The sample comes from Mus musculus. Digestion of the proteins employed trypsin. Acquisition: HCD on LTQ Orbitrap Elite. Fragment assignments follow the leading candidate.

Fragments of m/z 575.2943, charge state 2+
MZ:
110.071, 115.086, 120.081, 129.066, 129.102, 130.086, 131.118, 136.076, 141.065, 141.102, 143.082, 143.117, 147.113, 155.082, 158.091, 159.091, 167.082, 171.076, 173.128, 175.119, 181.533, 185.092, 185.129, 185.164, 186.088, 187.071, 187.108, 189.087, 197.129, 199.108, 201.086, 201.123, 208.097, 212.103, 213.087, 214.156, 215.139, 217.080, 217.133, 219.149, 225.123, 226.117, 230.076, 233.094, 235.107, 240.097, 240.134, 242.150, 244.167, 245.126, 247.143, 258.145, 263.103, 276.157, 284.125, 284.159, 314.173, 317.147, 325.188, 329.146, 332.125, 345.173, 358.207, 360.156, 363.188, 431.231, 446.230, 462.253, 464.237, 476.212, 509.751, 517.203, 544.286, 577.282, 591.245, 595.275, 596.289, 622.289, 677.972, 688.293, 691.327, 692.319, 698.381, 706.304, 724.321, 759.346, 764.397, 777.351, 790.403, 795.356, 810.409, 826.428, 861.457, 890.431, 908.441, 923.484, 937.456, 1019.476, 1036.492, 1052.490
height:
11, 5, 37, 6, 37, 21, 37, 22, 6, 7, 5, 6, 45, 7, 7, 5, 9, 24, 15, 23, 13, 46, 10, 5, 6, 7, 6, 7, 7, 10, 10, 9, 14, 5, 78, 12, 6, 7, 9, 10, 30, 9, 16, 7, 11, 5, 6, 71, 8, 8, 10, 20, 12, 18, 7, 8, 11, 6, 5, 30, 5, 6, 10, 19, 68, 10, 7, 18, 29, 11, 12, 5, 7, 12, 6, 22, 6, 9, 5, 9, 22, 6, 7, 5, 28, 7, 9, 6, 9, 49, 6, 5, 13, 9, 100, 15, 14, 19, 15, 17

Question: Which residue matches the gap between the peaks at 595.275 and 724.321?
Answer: The residue matching the gap of 129.046 is glutamate (E), residue mass 129.043.

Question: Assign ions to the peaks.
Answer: 129.102 = y1-H2O | 130.086 = y1-NH3 | 147.113 = y1 | 214.156 = a2 | 225.123 = b2-NH3 | 242.150 = b2 | 258.145 = y2-H2O | 276.157 = y2 | 314.173 = int(LAE) | 363.188 = y3 | 464.237 = y4 | 509.751 = y9-H2O^2+ | 595.275 = y5 | 706.304 = y6-H2O | 724.321 = y6 | 777.351 = y7-H2O | 795.356 = y7 | 890.431 = y8-H2O | 908.441 = y8 | 1019.476 = y9-NH3 | 1036.492 = y9

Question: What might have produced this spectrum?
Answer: IQLAEMTSEK
Posterior probability: 99%

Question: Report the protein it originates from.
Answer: GRIP and coiled-coil domain-containing protein 2 (Gcc2, Q8CHG3), residues 1257 to 1266.

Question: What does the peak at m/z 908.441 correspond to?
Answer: The peak at m/z 908.441 comes from y8, that is, the last 8 residues (LAEMTSEK), charge 1+.